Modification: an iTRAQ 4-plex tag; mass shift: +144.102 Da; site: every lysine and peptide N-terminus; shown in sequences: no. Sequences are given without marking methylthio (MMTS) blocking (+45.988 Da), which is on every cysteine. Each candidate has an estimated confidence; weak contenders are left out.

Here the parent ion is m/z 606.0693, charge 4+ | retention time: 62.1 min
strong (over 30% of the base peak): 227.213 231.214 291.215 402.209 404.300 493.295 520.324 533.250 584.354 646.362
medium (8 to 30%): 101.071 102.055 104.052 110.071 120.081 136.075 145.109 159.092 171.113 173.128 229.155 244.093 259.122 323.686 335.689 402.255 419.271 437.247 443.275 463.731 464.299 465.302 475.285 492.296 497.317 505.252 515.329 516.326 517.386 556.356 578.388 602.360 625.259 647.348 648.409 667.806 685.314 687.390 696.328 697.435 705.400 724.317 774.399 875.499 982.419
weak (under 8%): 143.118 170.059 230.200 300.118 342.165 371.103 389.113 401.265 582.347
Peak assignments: 291.215 = y1 | 419.271 = y2 | 520.324 = y3 | 705.400 = y5 | 875.499 = y7 | 402.209 = b3 | 533.250 = b4 | 774.399 = b6 | 401.265 = y2-H2O | 687.390 = y5-H2O | 505.252 = a4 | 101.071 = imm(Q) | 102.055 = imm(E) | 104.052 = imm(M) | 145.109 = intact tag
Plausible peptides:
- DAAMLQSTENEVLGLGQTQK: 0.90
Formula: C96[13C]6H173N27[15N]2O36S; Calculated monoisotopic mass: 2420.2461 Da; Precursor mass error: +0.8 ppm; Share of listed intensity explained: 31%; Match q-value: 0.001; Source protein: SMP domain-containing protein (LOC123116966, A0A3B6LT59); Residues: 42-61; Observed mass: 2420.248 Da; Order taken from the database: D1-A3, L5-Q6, S7-L13, G14-L15, G16-Q17

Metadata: Species listed for the study: Triticum aestivum and Triticum turgidum subsp. durum. Amylase/trypsin inhibitors (ATIs) were silenced in common wheat (Bobwhite, by RNAi) and durum wheat (Svevo, by CRISPR-Cas9 editing), and controls and silenced lines were compared by several LC-MS/MS quantitation approaches. In this iTRAQ dataset each durum or common wheat repetition combined the control cultivar (two channels) and one silenced line (two channels) in a 4-plex, fractionated into 12 high-pH fractions. Experimental condition: material: wholemeal flour (grain); extract: total extractable protein (50% 1-propanol, Tris-HCl, DTT), tryptic peptides; itraq mix: control cultivar (114, 116) and ATI-silenced line (115, 117). Digestion was done with trypsin. Instrument for these spectra: Q Exactive HF.